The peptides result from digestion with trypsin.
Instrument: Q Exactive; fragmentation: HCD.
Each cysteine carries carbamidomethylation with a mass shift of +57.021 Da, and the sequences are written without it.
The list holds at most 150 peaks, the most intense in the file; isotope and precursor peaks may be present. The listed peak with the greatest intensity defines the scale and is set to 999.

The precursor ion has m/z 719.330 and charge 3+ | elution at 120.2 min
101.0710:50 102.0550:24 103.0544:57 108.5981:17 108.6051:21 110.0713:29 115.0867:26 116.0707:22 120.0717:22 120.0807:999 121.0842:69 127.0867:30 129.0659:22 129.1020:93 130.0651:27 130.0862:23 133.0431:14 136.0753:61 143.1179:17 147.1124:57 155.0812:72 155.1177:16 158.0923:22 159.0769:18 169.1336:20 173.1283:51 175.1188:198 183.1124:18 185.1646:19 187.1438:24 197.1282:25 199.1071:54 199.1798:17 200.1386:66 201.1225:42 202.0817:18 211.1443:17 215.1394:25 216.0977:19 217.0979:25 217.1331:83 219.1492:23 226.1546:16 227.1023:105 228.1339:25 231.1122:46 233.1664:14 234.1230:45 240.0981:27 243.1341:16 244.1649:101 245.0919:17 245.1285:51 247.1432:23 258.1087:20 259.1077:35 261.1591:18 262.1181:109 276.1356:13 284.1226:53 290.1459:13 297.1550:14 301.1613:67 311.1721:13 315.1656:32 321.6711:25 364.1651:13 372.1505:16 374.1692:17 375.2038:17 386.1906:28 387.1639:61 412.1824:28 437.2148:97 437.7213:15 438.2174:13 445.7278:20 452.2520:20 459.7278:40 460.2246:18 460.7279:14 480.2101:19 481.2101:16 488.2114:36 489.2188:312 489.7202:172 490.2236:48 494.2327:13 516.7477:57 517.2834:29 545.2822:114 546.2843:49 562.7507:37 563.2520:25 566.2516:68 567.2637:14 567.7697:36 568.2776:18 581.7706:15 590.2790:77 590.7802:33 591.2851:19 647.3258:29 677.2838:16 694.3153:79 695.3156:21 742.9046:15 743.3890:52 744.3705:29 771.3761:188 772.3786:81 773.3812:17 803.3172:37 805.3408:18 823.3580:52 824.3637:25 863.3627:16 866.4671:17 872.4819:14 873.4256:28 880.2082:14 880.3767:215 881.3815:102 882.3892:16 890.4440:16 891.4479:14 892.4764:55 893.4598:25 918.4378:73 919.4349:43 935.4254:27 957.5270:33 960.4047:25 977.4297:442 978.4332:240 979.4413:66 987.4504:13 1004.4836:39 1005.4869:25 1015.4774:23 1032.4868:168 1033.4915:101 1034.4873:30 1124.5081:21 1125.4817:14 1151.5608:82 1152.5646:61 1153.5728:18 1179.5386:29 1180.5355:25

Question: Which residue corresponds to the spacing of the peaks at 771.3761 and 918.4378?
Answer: The residue mass of phenylalanine (F) is 147.0684, which matches the gap of 147.0617.

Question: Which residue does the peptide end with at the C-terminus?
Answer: R, arginine.

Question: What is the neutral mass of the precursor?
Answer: M = (m/z − 1.00728) × 3 = 2154.968 Da.

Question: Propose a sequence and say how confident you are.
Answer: SGRPFPEFNFPADQEFDR (firm, 99%)

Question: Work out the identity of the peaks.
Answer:
101.0710,imm(Q)
102.0550,imm(E)
120.0807,imm(F)
121.0842,imm(F) M+1
158.0923,y1-NH3
175.1188,y1
199.1071,internal PE-CO
217.1331,internal PF-CO
227.1023,internal PE
234.1230,internal FN-CO
240.0981,internal QE-H2O
245.1285,internal PF
258.1087,internal QE
262.1181,internal FN
284.1226,internal PAD
290.1459,y2
301.1613,b3
321.6711,b6 2+
374.1692,internal FPE
386.1906,b7 2+
412.1824,internal PADQ
437.2148,y3
438.2174,y3 M+1
459.7278,b8 2+
480.2101,y8-H2O 2+
488.2114,internal PEFN
489.2188,y8 2+
489.7202,y8 2+ M+1
490.2236,y8 2+ M+2
516.7477,b9 2+
517.2834,a5
545.2822,b5
546.2843,b5 M+1
562.7507,y9 2+
563.2520,y9 2+ M+1
566.2516,y4
581.7706,b10-NH3 2+
590.2790,b10 2+
590.7802,b10 2+ M+1
591.2851,b10 2+ M+2
677.2838,y5-NH3
694.3153,y5
695.3156,y5 M+1
771.3761,b7
772.3786,b7 M+1
773.3812,b7 M+2
880.3767,y7
881.3815,y7 M+1
882.3892,y7 M+2
890.4440,a8
891.4479,a8 M+1
918.4378,b8
919.4349,b8 M+1
960.4047,y8-NH3
977.4297,y8
978.4332,y8 M+1
979.4413,y8 M+2
1032.4868,b9
1033.4915,b9 M+1
1034.4873,b9 M+2
1124.5081,y9

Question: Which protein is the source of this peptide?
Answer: Mss51 protein (DASC09_055850, A0AAV5QU53, Saccharomycopsis crataegensis), residues 130 to 147.

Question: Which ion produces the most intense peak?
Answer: The signal at m/z 120.0807 is annotated imm(F): the immonium ion of phenylalanine.

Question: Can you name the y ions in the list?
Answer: y1, y2, y3, y4, y5, y7, y8 and y9.

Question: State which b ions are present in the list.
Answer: b3, b5, b6, b7, b8, b9 and b10.